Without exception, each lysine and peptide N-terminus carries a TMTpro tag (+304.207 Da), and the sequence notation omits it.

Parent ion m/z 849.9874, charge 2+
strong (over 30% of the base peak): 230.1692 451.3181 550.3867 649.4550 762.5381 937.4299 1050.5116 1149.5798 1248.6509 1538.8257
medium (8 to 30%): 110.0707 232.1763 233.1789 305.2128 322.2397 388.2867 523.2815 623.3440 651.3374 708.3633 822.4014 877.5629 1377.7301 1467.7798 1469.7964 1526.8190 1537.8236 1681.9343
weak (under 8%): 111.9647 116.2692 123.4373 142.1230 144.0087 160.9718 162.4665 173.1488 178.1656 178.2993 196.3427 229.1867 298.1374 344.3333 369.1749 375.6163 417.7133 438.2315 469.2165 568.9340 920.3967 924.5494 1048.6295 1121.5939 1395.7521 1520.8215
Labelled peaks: y1 +K 451.3181; y2 +V 550.3867; y3 +V 649.4550; y4 +I 762.5381; y5 +D 877.5629; y7 +GN 1048.6295; b1 +W(+31.99) 523.2815; b2 +Q 651.3374; b3 +G 708.3633; b4 +N 822.4014; b5 +D 937.4299; b6 +I 1050.5116; b7 +V 1149.5798; b8 +V 1248.6509; b5-17 920.3967; a2 623.3440; a7 1121.5939; intact tag 305.2128
Proposed sequence: W(+31.99)QGNDIVVK (probable, 90%)
Mods: dioxidation on W1
Molecular formula: C64[13C]14H125N15[15N]4O22
Precursor mass error: +0.3 ppm
Cleavages seen: 8 of 8
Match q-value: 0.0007
Species: Mus musculus
Order not shown by the fragments: none

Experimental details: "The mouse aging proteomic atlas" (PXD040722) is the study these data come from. Sample from Mus musculus. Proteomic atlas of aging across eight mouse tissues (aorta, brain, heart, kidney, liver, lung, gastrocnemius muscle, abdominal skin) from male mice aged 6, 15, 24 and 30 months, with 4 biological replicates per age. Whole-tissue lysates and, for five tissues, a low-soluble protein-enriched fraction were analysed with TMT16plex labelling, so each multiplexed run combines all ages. The proteins had been digested by trypsin. MS used: Orbitrap Fusion Lumos.